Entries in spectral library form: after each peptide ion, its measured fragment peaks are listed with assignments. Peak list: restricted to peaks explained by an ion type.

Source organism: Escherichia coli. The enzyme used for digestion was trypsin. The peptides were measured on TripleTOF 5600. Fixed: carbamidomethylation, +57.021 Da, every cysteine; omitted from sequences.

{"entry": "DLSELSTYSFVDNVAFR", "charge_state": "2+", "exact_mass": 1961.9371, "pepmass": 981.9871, "data": [[316.156, 1850, "b3"], [427.179, 4626, "b4-H2O"], [445.193, 5585, "b4"], [558.276, 2776, "b5"], [606.341, 3701, "y5"], [721.366, 2793, "y6"], [891.416, 2776, "b8-H2O"], [967.512, 6479, "y8"], [1054.539, 9999, "y9"], [1217.605, 4677, "y10"], [1405.699, 7948, "y12"]]}
Match confidence: 0.99

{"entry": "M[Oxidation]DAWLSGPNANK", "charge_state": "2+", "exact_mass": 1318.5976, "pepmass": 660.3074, "data": [[263.069, 3332, "b2"], [270.112, 3332, "b3-CH4SO"], [332.197, 1333, "y3"], [334.105, 6664, "b3"], [520.196, 5356, "b4"], [543.285, 1333, "y5"], [600.305, 6000, "y6"], [605.272, 2666, "a5"], [633.274, 2678, "b5"], [687.346, 3332, "y7"], [800.435, 9999, "y8"], [1057.537, 3332, "y10"]]}
Match confidence: 0.99

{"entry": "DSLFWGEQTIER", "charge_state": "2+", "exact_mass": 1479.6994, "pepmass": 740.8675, "data": [[120.079, 1272, "immonium F"], [298.140, 5772, "b3-H2O"], [304.159, 918, "y2"], [316.148, 4822, "b3"], [463.223, 2983, "b4"], [509.755, 918, "y8++"], [518.291, 1148, "y4"], [631.297, 1148, "b5-H2O"], [649.310, 2983, "b5"], [706.331, 1148, "b6"], [832.421, 9999, "y7"], [945.413, 980, "b8-H2O"], [1018.485, 3933, "y8"], [1165.568, 2065, "y9"]]}
Match confidence: 0.99

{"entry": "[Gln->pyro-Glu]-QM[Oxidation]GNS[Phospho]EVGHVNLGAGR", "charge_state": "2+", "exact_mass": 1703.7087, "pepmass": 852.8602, "data": [[232.140, 531, "y2"], [259.076, 575, "b2"], [360.198, 2021, "y4"], [473.283, 1327, "y5"], [499.152, 752, "b5-H3PO4"], [587.322, 3398, "y6"], [628.198, 1067, "b6-H3PO4"], [686.402, 1699, "y7"], [727.262, 732, "b7-H3PO4"], [784.286, 531, "b8-H3PO4"], [803.875, 9999, "precursor-H3PO4++"], [820.866, 2729, "precursor-CH4SO++"], [823.443, 1067, "y8"], [843.869, 1194, "precursor-H2O++"], [844.359, 973, "precursor-NH3++"], [880.485, 4711, "y9"], [921.367, 631, "b9-H3PO4"], [979.539, 1876, "y10"], [1020.427, 707, "b10-H3PO4"], [1108.598, 575, "y11"], [1118.393, 619, "b10"], [1134.468, 454, "b11-H3PO4"], [1177.585, 531, "y12-H3PO4"], [1232.449, 531, "b11"]]}
Match confidence: 0.99

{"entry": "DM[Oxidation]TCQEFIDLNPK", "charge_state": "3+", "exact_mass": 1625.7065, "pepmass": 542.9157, "data": [[86.099, 2500, "immonium L/I"], [263.064, 3750, "b2"], [341.178, 2500, "y3-NH3"], [358.205, 5000, "y3"], [471.298, 9999, "y4"], [586.320, 6249, "y5"], [699.411, 9999, "y6"], [846.479, 5000, "y7"], [928.335, 2524, "b7"]]}
Match confidence: 0.99